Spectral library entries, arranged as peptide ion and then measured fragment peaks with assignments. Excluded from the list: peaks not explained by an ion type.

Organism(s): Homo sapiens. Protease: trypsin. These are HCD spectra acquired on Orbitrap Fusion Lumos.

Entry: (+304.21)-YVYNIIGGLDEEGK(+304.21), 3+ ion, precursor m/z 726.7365
136.076: 104 Y immonium
143.118: 25 int IG-CO
171.113: 25 int IG
200.139: 24 int NI-CO
217.082: 30 int DE-CO
226.164: 14 y1++
228.134: 74 int NI
229.118: 32 int LD
241.082: 21 int EE-H2O
245.077: 70 int DE
254.675: 15 y2++
259.093: 15 int EE
278.114: 102 int YN
286.140: 33 int GLD
305.215: 43 intact tag
310.191: 17 y3-H2O++
343.161: 70 int GGLD
358.161: 16 int LDE
374.120: 31 int DEE
377.182: 16 int VYN
440.283: 25 a1+
451.321: 127 y1+
468.278: 160 b1+
508.342: 626 y2+
539.352: 23 a2+
567.347: 383 b2+
619.374: 48 y3-H2O+
637.385: 291 y3+
702.415: 17 a3+
730.410: 251 b3+
748.417: 58 y4-H2O+
766.427: 182 y4+
816.458: 55 a4+
844.453: 1000 b4+
863.444: 30 y5-H2O+
881.454: 276 y5+
929.542: 87 a5+
957.536: 527 b5+
994.537: 27 y6+
1051.559: 49 y7+
1070.620: 118 b6+
1090.569: 27 y8-H2O+
1108.580: 190 y8+
1127.641: 46 b7+
1184.662: 77 b8+
1221.665: 39 y9+
Conf.: 0.99

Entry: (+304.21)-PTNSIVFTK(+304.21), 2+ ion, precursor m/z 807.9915
305.214: 732 intact tag
451.320: 997 y1+
503.316: 175 b2+
552.367: 726 y2+
617.357: 500 b3+
676.394: 231 a4+
699.435: 1000 y3+
704.390: 760 b4+
789.481: 205 a5+
798.503: 692 y4+
817.474: 769 b5+
888.545: 176 a6+
911.590: 162 y5+
916.541: 868 b6+
998.620: 147 y6+
1063.608: 280 b7+
1164.657: 137 b8+
Conf.: 0.99

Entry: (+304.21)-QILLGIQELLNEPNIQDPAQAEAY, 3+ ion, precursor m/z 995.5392
182.081: 235 y1+
253.118: 142 y2+
272.124: 65 int AEA
284.124: 74 int DPA
297.155: 360 int PAQ
299.171: 112 int GIQ
325.187: 173 int PNI
329.146: 119 int QAE
368.193: 164 int PAQA
371.193: 160 int IQE
412.183: 163 int QDPA
428.213: 89 int GIQE
433.273: 261 b1+
453.246: 128 int PNIQ
497.236: 109 int PAQAE
546.358: 345 b2+
568.273: 601 int PNIQD
659.442: 590 b3+
749.347: 162 y7+
772.525: 779 b4+
829.547: 1000 b5+
914.635: 71 a6+
942.631: 949 b6+
1070.690: 213 b7+
1199.731: 394 b8+
1312.816: 363 b9+
1316.605: 72 y12+
1317.611: 76 y12+ 13C
1425.899: 165 b10+
1539.946: 62 b11+
1668.988: 213 b12+
Conf.: 0.99

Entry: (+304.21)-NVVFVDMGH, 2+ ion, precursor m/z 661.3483
110.072: 385 H immonium
120.081: 116 F immonium
156.077: 1000 y1+
195.088: 119 y2-H2O+
213.098: 602 y2+
219.149: 30 int VF-CO
247.144: 27 int VF
305.215: 35 intact tag
326.128: 23 y3-H2O+
344.139: 262 y3+
362.171: 80 int FVD
391.263: 13 a1+
419.258: 224 b1+
441.155: 10 y4-H2O+
459.166: 176 y4+
461.239: 12 int VFVD
490.332: 103 a2+
518.327: 486 b2+
558.234: 78 y5+
589.400: 62 a3+
600.368: 12 b3-NH3+
617.395: 708 b3+
652.343: 19 precursor-H2O++
687.292: 12 y6-H2O+
705.303: 97 y6+
736.468: 77 a4+
747.437: 12 b4-NH3+
764.463: 518 b4+
804.371: 45 y7+
835.537: 34 a5+
863.532: 175 b5+
903.438: 12 y8+
961.532: 28 b6-NH3+
978.558: 707 b6+
1081.604: 22 a7+
1109.598: 118 b7+
1166.618: 161 b8+
Conf.: 0.99